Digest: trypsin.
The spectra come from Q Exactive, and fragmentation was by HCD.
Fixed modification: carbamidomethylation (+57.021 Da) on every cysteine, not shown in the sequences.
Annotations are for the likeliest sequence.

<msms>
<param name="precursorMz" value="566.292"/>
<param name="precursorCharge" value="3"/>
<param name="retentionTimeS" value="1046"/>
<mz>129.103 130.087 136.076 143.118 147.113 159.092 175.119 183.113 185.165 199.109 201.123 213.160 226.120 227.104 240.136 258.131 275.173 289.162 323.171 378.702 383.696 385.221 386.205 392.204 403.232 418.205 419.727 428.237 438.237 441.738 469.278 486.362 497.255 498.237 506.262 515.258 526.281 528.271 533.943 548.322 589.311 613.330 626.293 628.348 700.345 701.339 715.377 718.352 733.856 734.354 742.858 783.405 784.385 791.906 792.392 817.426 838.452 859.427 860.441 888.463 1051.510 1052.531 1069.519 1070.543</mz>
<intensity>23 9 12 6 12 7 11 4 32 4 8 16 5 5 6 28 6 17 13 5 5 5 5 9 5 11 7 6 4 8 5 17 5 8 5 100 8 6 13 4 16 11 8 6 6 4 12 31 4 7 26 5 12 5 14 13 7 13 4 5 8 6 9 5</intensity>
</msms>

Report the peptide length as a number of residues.
Residue count: 16.

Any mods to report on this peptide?
No, nothing to report.

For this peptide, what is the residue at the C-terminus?
Arginine, R.

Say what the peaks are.
175.119 is y(1) | 289.162 is y(3) | 418.205 is y(4) | 515.258 is y(5) | 258.131 is y(5)++ | 628.348 is y(6) | 715.377 is y(7) | 859.427 is y(9) | 742.858 is y(14)++ | 792.392 is y(15)++ | 213.160 is b(2) | 613.330 is b(5) | 419.727 is b(7)++ | 1069.519 is b(10) | 733.856 is y(14)-H2O++ | 1051.510 is b(10)-H2O | 185.165 is a(2) | 183.113 is internal SL-H2O | 199.109 is internal PE-CO | 201.123 is internal SL | 226.120 is internal PQ | 227.104 is internal PE | 385.221 is internal VER | 734.354 is y(14)-H2O++ iso1

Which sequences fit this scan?
1. LVERDPQGSSLPEGGR (prob. 99%)

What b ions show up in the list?
b2, b5, b7 and b10.